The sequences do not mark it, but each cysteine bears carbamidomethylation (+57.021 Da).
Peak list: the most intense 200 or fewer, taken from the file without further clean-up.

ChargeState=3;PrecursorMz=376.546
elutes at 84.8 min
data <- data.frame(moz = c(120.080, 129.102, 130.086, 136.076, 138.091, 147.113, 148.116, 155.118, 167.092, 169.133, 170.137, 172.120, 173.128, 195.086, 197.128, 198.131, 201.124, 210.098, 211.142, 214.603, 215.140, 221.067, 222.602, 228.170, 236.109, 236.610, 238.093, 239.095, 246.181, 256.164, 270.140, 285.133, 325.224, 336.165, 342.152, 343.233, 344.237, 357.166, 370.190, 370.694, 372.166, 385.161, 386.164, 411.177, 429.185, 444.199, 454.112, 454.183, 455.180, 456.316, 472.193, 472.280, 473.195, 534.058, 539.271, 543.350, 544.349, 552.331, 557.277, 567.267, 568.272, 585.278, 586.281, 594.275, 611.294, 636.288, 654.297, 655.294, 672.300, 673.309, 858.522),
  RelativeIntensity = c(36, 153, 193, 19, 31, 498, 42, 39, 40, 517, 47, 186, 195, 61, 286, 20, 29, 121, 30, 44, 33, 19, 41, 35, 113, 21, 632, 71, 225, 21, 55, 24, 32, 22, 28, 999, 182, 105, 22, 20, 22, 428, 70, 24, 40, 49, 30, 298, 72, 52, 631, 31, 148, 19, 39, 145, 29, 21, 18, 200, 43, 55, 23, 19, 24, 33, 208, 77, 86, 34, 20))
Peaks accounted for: 147.113 = y(1) +K, 246.181 = y(2) +V, 343.233 = y(3) +P, 172.120 = y(3)^2+, 456.316 = y(4) +I, 543.350 = y(5) +S, 238.093 = b(2) +[Carbamyl]-GH, 385.161 = b(3) +F, 472.193 = b(4) +S, 585.278 = b(5) +I, 129.102 = y(1)-H2O, 130.086 = y(1)-NH3, 228.170 = y(2)-H2O, 325.224 = y(3)-H2O, 454.183 = b(4)-H2O, 567.267 = b(5)-H2O, 654.297 = b(6)-H2O, 210.098 = a(2), 357.166 = a(3), 444.199 = a(4), 169.133 = int PV-CO, 173.128 = int SI-CO, 197.128 = int PV, 201.124 = int SI, 211.142 = int IP, 285.133 = int HF, 372.166 = int HFS, 120.080 = imm. F, 148.116 = y(1) iso1, 170.137 = int PV-CO iso1, 198.131 = int PV iso1, 239.095 = b(2) iso1, 344.237 = y(3) iso1, 386.164 = b(3) iso1, 473.195 = b(4) iso1, 544.349 = y(5) iso1, 568.272 = b(5)-H2O iso1, 586.281 = b(5) iso1, 655.294 = b(6)-H2O iso1
ID: [Carbamyl]-GHFSISIPVK (high)
Mods: carbamylation on the N-terminus; Monoisotopic mass: 1126.6135 Da; Explained intensity: 86%; Bonds covered: 8 of 9; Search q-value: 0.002; From protein: Alpha-2-macroglobulin (A2M, P01023); Species: Homo sapiens; Neutral mass: 1126.616 Da; Order not shown by the fragments: G1-H2

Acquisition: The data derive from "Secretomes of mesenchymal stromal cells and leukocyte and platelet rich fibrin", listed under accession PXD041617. Taxon: Homo sapiens. Recorded for this sample: material: L-PRF conditioned medium; extract: conditioned medium, 3 kDa ultrafiltration. Digestion enzyme: trypsin. Acquired on LTQ Orbitrap Elite with HCD.